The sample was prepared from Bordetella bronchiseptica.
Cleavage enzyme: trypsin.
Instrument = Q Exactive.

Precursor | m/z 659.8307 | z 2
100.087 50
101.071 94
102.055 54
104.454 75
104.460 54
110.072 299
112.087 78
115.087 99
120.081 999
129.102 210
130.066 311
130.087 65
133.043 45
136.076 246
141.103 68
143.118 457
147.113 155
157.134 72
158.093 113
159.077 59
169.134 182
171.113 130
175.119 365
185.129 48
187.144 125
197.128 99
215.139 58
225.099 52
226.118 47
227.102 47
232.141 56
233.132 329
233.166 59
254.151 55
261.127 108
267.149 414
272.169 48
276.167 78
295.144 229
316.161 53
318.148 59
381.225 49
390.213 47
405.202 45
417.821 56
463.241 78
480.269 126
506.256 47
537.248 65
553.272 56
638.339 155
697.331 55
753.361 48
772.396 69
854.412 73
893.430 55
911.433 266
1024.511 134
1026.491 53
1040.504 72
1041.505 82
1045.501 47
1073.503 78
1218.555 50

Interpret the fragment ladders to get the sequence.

The precursor ion (m/z 659.8307, charge 2+) has a neutral mass of 1317.647 Da.

y ladder (C-terminus first), start = water + proton (19.018):
y1 175.119: +156.101 = R
y 480.269: +305.150 = unidentified residues
y 638.339: +158.070 = a gap (could be A + S, or G + T, in either order)
y 753.361: +115.022 = D
y 854.412: +101.051 = T
y 911.433: +57.021 = G
y 1024.511: +113.078 = L/I
Last y -> MH+ (whole peptide): 294.14 = maybe F + F

The b ladder begins at 1.007 (a proton) and is read from the N-terminus:
b2 295.144: +294.137 = maybe F + F
b 1073.503: +778.359 = unidentified residues
Delta (MH+ - H2O - last b): 227.14 = a gap (could be A + R, or L/I + N, or Q + V, in either order)

Joining the ladders at b 1073.503 and y 480.269: 234.11 = a gap (could be A + Y, or F + S, or H + P, in either order)
Joining the ladders at b 1073.503 and y 175.119: 71.04 = A

Combined: [294.137]LGTD[158.070][234.11]AR. These steps give only the mass of each gap. Any L could be I.

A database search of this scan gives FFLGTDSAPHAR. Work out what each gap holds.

294.137 Da is FF, whose residues add up to 294.137.
158.070 Da is SA, whose residues add up to 158.069.
234.11 Da is PH, whose residues add up to 234.112.
The whole peptide comes to 1317.647 Da, against 1317.647 measured.

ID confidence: very high, 99%
Ions assigned: 120.08 (F immonium); 143.12 (internal-LG-CO); 267.15 (a2); 175.12 (y1); 110.07 (H immonium); 911.43 (y9); 295.14 (b2); 638.34 (y6); 1024.51 (y10); 171.11 (internal-LG); 480.27 (y4); 158.09 (y1-NH3); 463.24 (y4-NH3); 1073.50 (b10); 112.09 (R-NH3 immonium); 854.41 (y8); 537.25 (b10 2+); 159.08 (internal-GT); 893.43 (y9-H2O); 753.36 (y7); 390.21 (b3-H2O)